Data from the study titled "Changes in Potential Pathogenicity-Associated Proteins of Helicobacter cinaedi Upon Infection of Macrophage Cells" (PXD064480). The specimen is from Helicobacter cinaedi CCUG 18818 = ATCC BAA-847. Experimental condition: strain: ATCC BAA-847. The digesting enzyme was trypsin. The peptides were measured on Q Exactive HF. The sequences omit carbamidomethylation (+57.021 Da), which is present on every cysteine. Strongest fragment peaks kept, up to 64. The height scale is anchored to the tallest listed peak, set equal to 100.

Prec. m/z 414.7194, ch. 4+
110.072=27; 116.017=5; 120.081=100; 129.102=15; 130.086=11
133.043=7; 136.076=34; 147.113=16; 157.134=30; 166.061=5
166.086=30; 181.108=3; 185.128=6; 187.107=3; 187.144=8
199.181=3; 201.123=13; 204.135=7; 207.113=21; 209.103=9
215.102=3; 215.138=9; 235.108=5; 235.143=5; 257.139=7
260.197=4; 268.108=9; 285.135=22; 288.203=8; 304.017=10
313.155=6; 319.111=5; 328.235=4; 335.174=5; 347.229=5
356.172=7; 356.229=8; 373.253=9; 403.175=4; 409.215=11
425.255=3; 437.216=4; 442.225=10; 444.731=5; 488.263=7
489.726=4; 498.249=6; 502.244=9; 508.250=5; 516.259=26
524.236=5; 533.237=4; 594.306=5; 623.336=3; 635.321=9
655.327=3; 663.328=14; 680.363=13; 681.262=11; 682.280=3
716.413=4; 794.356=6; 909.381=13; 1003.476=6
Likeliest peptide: AIFHALN(deam)AHGFESLK
Confidence: 99%
Molecular formula: C77H114N20O21
Precursor mass error: +1.1 ppm
Cleavages seen: 11 of 14
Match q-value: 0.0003
Protein's organism: Helicobacter cinaedi
Order not fixed by the main ion series: A1-I2, A5-L6, F11-E12
Ions assigned:
110.072  imm(H)
120.081  imm(F)
129.102  y1-H2O
130.086  y1-NH3
147.113  y1
157.134  a2
181.108  internal HA-CO
185.128  b2
201.123  internal SL
209.103  internal HA
257.139  internal FH-CO
260.197  y2
285.135  internal FH
347.229  y3
356.172  internal FHA
409.215  y7 2+
437.216  b12 3+
442.225  y12 3+
444.731  y8 2+
502.244  y9 2+
508.250  b10-H2O 2+
594.306  y11 2+
623.336  y5
655.327  b12 2+
663.328  y6-NH3
680.363  y6
1003.476  y9